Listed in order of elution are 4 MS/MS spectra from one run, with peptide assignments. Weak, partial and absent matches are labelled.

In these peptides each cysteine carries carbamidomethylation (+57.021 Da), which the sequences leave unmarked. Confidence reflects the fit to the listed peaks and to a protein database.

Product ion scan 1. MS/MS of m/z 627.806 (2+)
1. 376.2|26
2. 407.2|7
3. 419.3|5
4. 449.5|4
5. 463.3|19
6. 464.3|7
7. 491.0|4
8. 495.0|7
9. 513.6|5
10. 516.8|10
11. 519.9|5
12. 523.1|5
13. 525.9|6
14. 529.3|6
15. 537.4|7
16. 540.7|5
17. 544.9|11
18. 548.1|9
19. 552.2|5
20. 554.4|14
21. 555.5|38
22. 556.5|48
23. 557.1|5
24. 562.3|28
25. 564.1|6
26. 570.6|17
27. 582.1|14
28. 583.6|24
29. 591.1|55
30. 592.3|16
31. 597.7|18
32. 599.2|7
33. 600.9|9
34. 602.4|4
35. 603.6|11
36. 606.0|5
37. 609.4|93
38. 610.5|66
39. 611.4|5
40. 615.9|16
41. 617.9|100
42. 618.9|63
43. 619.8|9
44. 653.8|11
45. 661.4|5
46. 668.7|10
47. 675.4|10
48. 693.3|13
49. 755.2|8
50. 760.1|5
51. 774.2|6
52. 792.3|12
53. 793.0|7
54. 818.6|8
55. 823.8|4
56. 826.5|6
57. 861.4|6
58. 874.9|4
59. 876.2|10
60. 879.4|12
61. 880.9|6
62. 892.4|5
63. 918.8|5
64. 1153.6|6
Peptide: no confident match

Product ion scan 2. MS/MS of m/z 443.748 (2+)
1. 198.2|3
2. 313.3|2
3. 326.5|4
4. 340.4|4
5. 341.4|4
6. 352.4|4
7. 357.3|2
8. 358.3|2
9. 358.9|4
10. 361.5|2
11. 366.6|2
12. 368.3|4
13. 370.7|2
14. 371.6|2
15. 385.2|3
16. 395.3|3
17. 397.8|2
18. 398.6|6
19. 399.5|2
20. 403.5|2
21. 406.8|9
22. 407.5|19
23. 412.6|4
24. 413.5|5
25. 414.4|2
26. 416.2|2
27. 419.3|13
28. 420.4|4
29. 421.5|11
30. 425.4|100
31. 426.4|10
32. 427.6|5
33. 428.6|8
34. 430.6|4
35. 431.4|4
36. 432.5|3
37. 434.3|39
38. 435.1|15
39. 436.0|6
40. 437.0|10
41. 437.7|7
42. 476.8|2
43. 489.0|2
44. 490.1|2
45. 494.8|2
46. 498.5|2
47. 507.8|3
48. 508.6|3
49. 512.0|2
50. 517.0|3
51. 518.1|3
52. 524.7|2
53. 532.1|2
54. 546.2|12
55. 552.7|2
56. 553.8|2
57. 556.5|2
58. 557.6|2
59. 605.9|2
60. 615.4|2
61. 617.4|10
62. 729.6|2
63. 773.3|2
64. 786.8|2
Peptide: unassigned

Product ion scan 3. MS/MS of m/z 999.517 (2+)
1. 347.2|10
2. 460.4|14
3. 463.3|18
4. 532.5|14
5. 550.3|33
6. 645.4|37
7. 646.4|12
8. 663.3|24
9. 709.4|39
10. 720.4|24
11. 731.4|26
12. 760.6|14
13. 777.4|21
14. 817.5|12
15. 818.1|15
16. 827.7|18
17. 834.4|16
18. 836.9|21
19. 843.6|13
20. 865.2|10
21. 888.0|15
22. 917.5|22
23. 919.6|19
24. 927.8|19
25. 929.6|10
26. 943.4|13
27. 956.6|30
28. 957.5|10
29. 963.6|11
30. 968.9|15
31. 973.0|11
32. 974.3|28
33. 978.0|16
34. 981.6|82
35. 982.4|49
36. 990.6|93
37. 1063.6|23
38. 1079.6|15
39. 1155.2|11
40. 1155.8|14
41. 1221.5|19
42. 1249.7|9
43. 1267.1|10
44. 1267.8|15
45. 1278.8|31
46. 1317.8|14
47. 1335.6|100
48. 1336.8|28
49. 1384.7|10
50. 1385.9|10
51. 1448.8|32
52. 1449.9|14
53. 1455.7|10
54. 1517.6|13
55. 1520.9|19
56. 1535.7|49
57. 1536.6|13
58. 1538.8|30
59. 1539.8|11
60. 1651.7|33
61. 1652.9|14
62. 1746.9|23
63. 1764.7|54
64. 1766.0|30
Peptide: no reliable match

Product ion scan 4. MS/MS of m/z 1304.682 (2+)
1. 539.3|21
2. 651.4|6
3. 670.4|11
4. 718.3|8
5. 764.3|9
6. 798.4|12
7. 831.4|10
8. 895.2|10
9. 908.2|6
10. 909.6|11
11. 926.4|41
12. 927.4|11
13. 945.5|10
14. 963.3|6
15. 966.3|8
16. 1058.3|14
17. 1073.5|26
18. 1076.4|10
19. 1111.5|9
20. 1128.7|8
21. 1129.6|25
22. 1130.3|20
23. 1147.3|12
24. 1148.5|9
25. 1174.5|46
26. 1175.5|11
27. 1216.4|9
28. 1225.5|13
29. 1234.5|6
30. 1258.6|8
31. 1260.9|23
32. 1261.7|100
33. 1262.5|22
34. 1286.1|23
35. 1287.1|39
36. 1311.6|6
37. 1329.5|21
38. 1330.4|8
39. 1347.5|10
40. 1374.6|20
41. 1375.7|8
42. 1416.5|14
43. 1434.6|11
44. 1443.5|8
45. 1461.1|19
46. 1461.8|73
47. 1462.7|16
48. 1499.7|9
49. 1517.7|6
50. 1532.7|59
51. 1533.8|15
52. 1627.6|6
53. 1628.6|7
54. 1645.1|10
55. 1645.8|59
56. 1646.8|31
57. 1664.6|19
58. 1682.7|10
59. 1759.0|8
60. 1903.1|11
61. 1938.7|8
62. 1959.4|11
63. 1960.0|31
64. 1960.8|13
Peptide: YSVWIGGSILASLSTFQQMWISK[Label:13C(6)]
Confidence: 99%
PTMs: a heavy SILAC label on K23
Fragment matches: 539.3: y4; 670.4: y5; 798.4: y6; 926.4: y7; 927.4: y7+i; 945.5: b9-H2O; 963.3: b9; 1073.5: y8; 1076.4: b10; 1129.6: b11-H2O; 1130.3: y20²⁺; 1147.3: b11; 1148.5: b11+i; 1174.5: y9; 1175.5: y9+i; 1234.5: b12; 1261.7: y10; 1262.5: y10+i; 1347.5: b13; 1374.6: y11; 1375.7: y11+i; 1434.6: b14; 1443.5: y12-H2O; 1461.8: y12; 1462.7: y12+i; 1517.7: b15-H2O; 1532.7: y13; 1533.8: y13+i; 1627.6: y14-H2O; 1628.6: y14-NH3; 1645.8: y14; 1646.8: y14+i; 1682.7: b16; 1759.0: y15; 1903.1: y17; 1938.7: b18; 1960.0: y18; 1960.8: y18+i

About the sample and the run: In terms of species, the sample is from Mus musculus. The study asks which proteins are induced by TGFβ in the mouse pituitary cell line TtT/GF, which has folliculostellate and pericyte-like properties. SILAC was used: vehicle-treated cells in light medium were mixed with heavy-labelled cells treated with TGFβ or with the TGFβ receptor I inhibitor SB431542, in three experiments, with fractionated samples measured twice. TtT/GF cells SILAC-labelled (light Arg/Lys vs 13C6 Arg/Lys); vehicle (light) mixed with TGFβ or SB431542 (heavy) samples; proteins fractionated into about 24 fractions; LC-MS/MS on LTQ Orbitrap. The sample: strain: TtT/GF; material: cultured cells; silac mix: vehicle (light) and TGFβ (heavy); fraction: fraction 24. Cleaved with trypsin. MS instrument: LTQ Orbitrap. Fragments were measured at unit resolution, so match them within 0.5 m/z.